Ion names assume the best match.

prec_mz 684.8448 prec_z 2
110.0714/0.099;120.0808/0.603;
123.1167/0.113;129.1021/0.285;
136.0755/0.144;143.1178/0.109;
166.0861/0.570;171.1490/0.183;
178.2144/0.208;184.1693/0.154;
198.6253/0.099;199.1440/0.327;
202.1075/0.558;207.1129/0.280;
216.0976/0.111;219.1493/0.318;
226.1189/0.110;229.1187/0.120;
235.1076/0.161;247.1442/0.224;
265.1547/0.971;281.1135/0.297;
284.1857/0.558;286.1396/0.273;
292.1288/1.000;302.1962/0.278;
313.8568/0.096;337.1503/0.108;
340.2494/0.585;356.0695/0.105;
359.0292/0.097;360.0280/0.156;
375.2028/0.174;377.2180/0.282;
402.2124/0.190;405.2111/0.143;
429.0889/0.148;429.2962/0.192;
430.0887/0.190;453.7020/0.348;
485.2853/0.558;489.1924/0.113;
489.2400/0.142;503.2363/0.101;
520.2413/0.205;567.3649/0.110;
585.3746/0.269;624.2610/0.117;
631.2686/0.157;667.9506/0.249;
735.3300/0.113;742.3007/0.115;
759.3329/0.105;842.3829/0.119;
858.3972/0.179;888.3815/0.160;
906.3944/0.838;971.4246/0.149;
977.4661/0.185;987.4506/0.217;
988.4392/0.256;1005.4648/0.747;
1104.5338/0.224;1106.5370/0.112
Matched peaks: {"166.0861": "y1 +F", "265.1547": "y2 +V", "247.1442": "b2 +FV", "375.2028": "b3 +Q", "735.3300": "b7", "906.3944": "b9 +NG", "1005.4648": "b10 +V", "1104.5338": "b11 +V", "977.4661": "y10-NH3", "888.3815": "b9-H2O", "987.4506": "b10-H2O", "988.4392": "b10-NH3", "219.1493": "a2", "120.0808": "immonium F"}
Sequence: FVQSSGENGVVVF
Estimated confidence: 0.99
Modified residues: none | Formula: C62H93N15O20 | Error: +2.1 ppm | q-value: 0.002 | Measured neutral mass: 1367.675 Da | Residues the ladder does not order: F1-V2, S4-E7, N8-G9

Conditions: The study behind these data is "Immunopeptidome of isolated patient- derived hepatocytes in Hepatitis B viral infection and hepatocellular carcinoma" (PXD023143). Sample origin: Homo sapiens. Recorded for this sample: extract: HLA-I bound peptides (immunoprecipitation). No digest: the peptides were measured without adding a protease. Recorded with HCD fragmentation (instrument: Orbitrap Fusion Lumos).